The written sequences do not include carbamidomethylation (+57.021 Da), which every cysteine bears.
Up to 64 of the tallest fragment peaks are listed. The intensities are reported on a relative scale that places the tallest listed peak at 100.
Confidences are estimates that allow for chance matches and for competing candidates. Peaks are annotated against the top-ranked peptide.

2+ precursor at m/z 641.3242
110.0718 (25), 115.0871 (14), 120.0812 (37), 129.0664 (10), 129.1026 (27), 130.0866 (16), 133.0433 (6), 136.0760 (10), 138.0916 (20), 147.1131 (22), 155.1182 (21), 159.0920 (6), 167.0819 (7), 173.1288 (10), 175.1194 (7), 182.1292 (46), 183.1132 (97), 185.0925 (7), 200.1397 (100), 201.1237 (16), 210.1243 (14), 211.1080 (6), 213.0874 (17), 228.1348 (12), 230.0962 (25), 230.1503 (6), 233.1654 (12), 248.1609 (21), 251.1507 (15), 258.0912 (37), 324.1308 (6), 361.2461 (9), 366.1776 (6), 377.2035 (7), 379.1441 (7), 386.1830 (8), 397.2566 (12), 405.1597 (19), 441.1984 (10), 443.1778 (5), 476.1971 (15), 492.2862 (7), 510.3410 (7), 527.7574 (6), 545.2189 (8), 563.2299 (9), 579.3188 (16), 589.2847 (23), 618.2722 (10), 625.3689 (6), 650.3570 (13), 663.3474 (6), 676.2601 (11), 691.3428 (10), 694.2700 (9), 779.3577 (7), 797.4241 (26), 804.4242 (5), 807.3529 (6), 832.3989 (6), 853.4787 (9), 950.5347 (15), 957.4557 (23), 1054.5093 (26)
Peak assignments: 120.0812 (immonium F), 129.1026 (y1-H2O), 130.0866 (y1-NH3), 133.0433 (immonium C(cam)), 147.1131 (y1), 200.1397 (a2), 210.1243 (b2-H2O), 211.1080 (b2-NH3), 228.1348 (b2), 230.1503 (y2-H2O), 248.1609 (y2), 361.2461 (y3), 379.1441 (int. CFA), 405.1597 (int. PCF), 476.1971 (int. PCFA), 492.2862 (y4), 527.7574 (y9²⁺), 563.2299 (int. PCFAS), 579.3188 (y5), 650.3570 (y6), 694.2700 (int. PCFASM), 797.4241 (y7), 957.4557 (y8), 1054.5093 (y9)
Top hit: QVPCFASMLTK, 99%
Modifications: only the fixed ones
Chemical formula: C56H92N14O16S2
Monoisotopic mass: 1280.6257 Da
Intensity explained: 44%
Backbone bonds with an ion: 9 of 10
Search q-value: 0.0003
Protein match: Caspase-6 (Casp6, O08738)
Location: 256-266
Protein's organism: Mus musculus
Observed mass: 1280.634 Da

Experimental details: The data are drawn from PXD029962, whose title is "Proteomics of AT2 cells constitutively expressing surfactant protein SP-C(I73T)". Species of origin: Mus musculus. The sample: strain: C57BL/6J; material: isolated lung alveolar type 2 cells; genotype: Sftpc I73T knock-in (I73T/CreERT). Proteolysis was carried out with trypsin. Setup: Q Exactive HF, HCD.